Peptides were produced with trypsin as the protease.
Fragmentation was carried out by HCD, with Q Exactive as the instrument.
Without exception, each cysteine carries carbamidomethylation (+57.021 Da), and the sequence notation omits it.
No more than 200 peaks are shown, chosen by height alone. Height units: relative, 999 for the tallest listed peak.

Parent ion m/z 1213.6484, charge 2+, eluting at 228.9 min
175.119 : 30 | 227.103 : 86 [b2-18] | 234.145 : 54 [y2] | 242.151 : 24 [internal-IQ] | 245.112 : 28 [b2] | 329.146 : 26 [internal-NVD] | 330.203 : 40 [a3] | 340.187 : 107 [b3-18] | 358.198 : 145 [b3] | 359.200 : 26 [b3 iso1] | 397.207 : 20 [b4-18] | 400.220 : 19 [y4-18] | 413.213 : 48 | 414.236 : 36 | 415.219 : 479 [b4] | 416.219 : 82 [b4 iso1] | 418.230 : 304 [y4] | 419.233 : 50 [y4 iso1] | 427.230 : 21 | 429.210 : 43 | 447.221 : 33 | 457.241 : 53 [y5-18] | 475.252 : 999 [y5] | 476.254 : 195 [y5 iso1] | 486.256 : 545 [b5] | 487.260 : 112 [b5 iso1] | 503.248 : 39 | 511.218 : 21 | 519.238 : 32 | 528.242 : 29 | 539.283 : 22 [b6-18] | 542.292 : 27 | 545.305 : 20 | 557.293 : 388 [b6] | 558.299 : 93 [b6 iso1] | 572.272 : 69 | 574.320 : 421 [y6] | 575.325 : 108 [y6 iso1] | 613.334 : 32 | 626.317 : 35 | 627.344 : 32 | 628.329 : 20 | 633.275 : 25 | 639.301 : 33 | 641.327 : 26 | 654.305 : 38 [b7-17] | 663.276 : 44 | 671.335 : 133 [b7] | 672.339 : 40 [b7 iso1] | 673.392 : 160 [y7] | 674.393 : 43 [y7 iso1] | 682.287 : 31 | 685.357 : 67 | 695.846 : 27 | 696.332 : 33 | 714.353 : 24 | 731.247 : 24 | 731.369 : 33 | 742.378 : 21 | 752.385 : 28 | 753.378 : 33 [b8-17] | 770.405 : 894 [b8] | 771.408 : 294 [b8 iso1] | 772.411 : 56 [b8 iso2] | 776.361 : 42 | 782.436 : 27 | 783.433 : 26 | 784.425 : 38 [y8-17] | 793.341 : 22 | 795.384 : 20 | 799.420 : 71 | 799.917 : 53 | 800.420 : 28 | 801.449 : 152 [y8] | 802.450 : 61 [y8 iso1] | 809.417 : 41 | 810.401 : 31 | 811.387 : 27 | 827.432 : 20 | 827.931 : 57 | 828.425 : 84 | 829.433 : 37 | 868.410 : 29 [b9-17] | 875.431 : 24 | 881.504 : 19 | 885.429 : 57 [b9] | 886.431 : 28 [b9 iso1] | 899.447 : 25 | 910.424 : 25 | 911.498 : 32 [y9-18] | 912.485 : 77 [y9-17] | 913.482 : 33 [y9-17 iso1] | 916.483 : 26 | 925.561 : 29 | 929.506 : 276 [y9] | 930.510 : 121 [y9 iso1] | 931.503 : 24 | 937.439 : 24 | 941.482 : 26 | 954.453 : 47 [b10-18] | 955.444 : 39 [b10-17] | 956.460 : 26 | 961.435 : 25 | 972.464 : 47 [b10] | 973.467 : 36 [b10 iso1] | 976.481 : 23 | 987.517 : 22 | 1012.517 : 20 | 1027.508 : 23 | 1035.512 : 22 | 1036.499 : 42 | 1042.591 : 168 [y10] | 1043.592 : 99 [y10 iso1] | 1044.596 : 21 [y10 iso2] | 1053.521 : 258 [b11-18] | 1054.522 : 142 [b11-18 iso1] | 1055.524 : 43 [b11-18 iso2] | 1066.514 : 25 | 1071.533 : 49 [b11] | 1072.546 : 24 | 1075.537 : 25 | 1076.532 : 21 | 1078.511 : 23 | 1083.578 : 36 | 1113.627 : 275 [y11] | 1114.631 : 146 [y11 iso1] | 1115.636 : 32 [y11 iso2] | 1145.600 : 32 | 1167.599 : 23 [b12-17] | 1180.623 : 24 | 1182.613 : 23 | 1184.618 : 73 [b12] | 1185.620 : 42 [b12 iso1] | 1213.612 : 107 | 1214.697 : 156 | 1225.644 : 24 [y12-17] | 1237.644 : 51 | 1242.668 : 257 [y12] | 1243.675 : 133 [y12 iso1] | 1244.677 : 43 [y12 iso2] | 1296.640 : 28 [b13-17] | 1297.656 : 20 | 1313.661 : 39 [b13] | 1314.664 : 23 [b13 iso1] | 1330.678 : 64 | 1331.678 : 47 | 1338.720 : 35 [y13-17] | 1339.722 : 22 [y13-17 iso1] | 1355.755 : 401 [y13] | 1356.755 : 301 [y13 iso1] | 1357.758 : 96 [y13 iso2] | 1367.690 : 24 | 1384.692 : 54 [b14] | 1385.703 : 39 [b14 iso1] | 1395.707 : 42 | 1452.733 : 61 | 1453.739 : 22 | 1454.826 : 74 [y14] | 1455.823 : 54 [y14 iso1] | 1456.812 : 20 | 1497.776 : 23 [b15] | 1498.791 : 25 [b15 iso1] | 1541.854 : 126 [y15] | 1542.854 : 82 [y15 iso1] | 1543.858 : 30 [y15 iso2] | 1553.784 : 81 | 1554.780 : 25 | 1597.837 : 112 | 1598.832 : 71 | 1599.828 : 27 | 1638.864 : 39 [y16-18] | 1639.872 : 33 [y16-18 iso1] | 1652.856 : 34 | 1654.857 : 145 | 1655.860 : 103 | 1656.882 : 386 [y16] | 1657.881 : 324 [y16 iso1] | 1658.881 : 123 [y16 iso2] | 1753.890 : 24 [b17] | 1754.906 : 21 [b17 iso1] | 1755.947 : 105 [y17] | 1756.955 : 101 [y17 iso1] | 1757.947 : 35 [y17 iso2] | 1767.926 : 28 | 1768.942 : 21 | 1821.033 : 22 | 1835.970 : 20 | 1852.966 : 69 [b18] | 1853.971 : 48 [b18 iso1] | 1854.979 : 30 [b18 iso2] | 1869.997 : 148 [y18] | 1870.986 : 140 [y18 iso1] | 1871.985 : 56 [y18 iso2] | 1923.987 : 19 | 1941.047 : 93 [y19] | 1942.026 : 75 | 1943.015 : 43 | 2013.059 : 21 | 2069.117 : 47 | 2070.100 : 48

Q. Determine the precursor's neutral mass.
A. 2425.282 Da. Working: subtract the proton mass 1.00728 from the m/z, then multiply by 2.

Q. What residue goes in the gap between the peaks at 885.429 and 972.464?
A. The spacing comes out at 87.035. That corresponds to serine (S), residue mass 87.032.

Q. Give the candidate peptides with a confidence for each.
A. (ac)-TTLGAANVDSVLEAIQQVVGPSSK
Confidence in the match: firm, 99%